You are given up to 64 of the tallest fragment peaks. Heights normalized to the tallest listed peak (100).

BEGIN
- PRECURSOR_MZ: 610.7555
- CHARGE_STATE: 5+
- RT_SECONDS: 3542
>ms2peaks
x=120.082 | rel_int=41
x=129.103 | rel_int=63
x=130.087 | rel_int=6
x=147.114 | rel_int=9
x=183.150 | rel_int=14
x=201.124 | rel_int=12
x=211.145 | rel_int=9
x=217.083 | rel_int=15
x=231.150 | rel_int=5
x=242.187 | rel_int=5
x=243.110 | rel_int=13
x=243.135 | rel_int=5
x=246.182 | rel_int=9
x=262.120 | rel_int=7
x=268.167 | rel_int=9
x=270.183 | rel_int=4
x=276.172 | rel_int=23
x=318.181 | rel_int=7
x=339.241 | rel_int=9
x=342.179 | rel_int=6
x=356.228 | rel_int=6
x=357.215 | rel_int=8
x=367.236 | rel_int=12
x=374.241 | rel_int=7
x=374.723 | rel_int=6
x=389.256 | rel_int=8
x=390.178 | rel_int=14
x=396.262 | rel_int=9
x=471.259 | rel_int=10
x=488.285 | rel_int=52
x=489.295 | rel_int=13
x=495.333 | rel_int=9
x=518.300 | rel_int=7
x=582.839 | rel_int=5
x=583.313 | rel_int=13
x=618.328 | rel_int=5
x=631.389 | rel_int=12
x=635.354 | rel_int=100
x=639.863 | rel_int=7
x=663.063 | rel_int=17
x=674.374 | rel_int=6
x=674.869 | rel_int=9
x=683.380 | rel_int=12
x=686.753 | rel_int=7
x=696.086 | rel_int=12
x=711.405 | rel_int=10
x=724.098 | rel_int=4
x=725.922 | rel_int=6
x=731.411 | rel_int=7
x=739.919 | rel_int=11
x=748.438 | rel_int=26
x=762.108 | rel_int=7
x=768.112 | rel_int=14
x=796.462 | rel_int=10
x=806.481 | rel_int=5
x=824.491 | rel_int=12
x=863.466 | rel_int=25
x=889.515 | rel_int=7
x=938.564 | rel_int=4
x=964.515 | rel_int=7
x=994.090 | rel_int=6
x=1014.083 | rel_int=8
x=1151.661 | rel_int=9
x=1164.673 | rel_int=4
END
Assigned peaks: y1 +K at 147.11, y2 +V at 246.18, y3 +Q at 374.24, y4 +N at 488.29, y5 +F at 635.35, y5^2+ at 318.18, y6 +L at 748.44, y6^2+ at 374.72, y7 +D at 863.47, y8 +T at 964.52, b2 +FK at 276.17, b3 +L at 389.26, b4 +E at 518.30, b5 +I at 631.39, b9 at 1164.67, b9^2+ at 582.84, b10^2+ +N at 639.86, b11^2+ +S at 683.38, b12^2+ +L at 739.92, b13^2+ +L at 796.46, b17^2+ at 994.09, b17^3+ at 663.06, b18^3+ +V at 696.09, b20^2+ +TD at 1151.66, b20^3+ at 768.11, y1-H2O at 129.10, y1-NH3 at 130.09, y3-H2O at 356.23, y3-NH3 at 357.22, y4-NH3 at 471.26, y5-NH3 at 618.33, y6-NH3 at 731.41, b11-H2O^2+ at 674.37, b11-NH3^2+ at 674.87, int. PL-CO at 183.15, int. SL at 201.12, int. PL at 211.15, int. TD at 217.08, int. KL at 242.19, int. NQ at 243.11, int. LE at 243.14, int. FN at 262.12, int. PLG at 268.17, int. LGV at 270.18, int. LKP at 339.24, int. NQV at 342.18, int. PLGV at 367.24, int. FNQ at 390.18, int. KPLG at 396.26, int. PLGVTD at 583.31, F immonium at 120.08
Matches:
1) FKLEIKYELNSLLKPLGVTDLFNQVK [0.99]
Chemical formula: C144H233N33O39
Calculated mass: 3048.7263 Da
Mass error: +4.8 ppm
Matched intensity: 88%
Bonds covered: 18 of 25
Precursor neutral mass: 3048.741 Da

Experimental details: Derived from Homo sapiens. Fragmentation = HCD.